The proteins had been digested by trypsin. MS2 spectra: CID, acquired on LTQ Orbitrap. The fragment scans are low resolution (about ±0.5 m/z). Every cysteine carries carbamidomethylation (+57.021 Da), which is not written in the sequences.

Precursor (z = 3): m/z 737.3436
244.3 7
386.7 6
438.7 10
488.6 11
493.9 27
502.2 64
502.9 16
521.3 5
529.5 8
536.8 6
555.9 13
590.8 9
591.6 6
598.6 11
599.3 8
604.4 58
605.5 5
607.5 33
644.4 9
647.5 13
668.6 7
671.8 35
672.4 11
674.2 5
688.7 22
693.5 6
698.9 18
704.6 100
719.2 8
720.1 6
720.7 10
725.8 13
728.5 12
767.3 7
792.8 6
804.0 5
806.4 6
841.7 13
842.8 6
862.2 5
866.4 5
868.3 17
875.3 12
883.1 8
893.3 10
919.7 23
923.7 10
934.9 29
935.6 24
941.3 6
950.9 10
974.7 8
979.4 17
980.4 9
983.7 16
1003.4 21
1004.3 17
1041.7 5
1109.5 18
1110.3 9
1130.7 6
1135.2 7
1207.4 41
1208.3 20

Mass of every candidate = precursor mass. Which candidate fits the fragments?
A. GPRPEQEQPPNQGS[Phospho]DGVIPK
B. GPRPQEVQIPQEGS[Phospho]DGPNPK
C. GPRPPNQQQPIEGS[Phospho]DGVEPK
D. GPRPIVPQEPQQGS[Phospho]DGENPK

C, that is, GPRPPNQQQPIEGS[Phospho]DGVEPK. The matched b and y ions number 5 for A, 6 for B, 18 for C and 7 for D.

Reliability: secure, 99%
Peaks accounted for: 644.4 y6, 868.3 y8, 555.9 y10²⁺, 1207.4 y11, 604.4 y11²⁺, 875.3 b8, 1003.4 b9, 502.2 b9²⁺, 607.5 b11²⁺, 671.8 b12²⁺, 841.7 b15²⁺, 919.7 b17²⁺, 1109.5 y11-H3PO4, 941.3 y17-H2O²⁺, 792.8 b15-H3PO4²⁺, 934.9 b18-H3PO4²⁺, 979.4 y18-H3PO4²⁺ or y9-H2O, 983.7 b19-H3PO4²⁺ or b18²⁺, 704.6 parent-H3PO4³⁺, 1208.3 y11 M+1